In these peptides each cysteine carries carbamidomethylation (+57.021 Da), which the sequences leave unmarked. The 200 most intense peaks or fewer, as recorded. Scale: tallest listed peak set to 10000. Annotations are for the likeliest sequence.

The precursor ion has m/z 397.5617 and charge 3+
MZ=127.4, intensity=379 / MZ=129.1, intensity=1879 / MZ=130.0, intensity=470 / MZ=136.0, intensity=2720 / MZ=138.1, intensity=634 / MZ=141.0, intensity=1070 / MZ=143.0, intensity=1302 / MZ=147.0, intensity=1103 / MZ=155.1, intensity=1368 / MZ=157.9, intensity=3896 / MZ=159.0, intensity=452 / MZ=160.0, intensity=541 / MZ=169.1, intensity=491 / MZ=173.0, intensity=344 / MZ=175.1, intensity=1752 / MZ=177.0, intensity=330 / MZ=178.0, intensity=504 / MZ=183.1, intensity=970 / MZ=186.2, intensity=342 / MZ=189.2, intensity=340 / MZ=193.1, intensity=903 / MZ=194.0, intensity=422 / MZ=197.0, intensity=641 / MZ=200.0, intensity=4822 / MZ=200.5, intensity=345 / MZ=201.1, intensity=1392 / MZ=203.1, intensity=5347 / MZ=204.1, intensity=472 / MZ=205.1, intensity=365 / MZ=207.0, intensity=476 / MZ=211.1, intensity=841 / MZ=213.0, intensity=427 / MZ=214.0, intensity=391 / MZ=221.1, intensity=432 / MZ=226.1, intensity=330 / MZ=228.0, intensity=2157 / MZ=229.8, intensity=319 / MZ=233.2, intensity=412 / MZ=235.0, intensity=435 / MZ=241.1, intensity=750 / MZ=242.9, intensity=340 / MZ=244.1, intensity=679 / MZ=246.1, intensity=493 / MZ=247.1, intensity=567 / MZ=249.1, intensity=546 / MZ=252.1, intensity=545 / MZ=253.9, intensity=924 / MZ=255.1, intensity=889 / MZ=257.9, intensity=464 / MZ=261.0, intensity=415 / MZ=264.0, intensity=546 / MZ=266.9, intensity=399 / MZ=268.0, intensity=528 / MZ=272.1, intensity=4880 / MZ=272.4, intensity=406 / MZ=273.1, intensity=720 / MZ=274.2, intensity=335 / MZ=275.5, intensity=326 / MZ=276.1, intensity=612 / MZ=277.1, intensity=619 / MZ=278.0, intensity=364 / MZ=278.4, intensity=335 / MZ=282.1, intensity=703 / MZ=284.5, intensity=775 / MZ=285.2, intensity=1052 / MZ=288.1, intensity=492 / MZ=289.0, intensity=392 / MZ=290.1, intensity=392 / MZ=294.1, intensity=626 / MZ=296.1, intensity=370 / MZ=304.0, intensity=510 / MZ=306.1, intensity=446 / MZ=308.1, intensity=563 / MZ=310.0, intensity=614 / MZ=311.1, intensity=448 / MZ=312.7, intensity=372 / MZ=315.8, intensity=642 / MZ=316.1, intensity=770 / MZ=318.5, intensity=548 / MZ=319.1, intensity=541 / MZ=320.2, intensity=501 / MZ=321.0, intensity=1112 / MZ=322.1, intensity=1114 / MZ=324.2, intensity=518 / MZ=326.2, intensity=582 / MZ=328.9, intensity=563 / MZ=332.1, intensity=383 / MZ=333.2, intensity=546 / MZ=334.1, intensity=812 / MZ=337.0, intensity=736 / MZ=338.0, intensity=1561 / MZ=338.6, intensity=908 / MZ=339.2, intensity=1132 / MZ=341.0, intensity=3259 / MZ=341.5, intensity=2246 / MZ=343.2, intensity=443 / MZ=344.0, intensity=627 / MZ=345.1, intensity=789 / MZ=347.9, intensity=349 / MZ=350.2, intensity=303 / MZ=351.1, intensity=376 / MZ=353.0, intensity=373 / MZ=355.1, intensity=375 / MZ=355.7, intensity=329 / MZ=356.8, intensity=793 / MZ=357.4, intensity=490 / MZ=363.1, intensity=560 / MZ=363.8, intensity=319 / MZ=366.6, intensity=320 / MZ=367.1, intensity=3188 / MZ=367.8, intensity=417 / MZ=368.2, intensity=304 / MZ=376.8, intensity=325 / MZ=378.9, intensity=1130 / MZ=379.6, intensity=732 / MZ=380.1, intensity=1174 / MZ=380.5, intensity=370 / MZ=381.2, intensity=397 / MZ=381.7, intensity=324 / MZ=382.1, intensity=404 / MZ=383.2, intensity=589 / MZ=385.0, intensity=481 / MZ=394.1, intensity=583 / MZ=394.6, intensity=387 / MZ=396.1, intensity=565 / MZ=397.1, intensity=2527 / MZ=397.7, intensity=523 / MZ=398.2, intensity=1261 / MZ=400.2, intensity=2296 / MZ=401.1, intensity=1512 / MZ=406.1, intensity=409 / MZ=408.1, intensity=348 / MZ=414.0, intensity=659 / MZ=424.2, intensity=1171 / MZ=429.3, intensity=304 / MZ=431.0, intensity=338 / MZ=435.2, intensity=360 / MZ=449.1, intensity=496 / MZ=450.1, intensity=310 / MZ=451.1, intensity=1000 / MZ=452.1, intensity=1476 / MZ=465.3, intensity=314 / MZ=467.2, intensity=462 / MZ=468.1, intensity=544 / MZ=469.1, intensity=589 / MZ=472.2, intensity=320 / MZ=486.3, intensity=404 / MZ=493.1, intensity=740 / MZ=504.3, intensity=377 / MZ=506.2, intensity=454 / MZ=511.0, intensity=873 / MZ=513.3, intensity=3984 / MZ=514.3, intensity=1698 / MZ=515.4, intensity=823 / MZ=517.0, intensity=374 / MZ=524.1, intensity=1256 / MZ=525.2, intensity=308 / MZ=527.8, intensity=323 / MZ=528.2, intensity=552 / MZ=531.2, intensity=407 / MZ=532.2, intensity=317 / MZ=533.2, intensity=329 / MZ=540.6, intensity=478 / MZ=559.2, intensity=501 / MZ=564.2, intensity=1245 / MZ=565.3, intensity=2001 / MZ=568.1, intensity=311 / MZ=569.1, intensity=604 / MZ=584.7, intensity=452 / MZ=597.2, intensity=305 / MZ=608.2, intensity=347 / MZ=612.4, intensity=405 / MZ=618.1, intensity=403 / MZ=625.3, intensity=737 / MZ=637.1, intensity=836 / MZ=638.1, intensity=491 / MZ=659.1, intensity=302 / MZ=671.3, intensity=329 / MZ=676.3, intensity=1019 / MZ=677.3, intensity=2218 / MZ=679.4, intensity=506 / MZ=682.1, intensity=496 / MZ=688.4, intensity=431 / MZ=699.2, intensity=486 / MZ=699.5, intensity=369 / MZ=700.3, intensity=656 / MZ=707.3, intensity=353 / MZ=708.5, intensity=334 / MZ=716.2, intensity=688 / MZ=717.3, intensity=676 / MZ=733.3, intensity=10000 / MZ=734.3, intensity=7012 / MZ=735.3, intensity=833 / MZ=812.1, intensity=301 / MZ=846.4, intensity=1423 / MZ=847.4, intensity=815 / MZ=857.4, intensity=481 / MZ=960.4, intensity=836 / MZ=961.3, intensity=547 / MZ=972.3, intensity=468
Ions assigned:
immonium Y 136.0
y1 175.1
a2 203.1
y2 272.1
y5++ 338.6
b3 345.1
y6++ 367.1
y3 400.2
y7++ 424.2
y4 513.3
y4 13C 514.3
y5 676.3
y6 733.3
y7 846.4
y7 13C 847.4
y8 960.4
y8 13C 961.3
Top hit: MVNLGYLKPR (near certain, 99%)
Formula: C54H91N15O13S | Theoretical neutral mass: 1189.6641 Da | Precursor error: -0.7 ppm | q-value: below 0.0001 | Protein: Adenylyl-sulfate kinase (cysC, Q10XN1) | Protein's organism: Trichodesmium erythraeum | Neutral mass: 1189.663 Da

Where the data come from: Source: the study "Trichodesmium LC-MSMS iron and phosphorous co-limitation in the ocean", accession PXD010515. The biological source of the sample is Trichodesmium erythraeum IMS101. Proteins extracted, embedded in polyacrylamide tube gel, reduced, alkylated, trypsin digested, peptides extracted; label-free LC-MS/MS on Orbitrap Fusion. The proteins had been digested by trypsin. Spectrometer: Orbitrap Fusion. Low-resolution MS/MS; allow 0.5 m/z on fragment masses.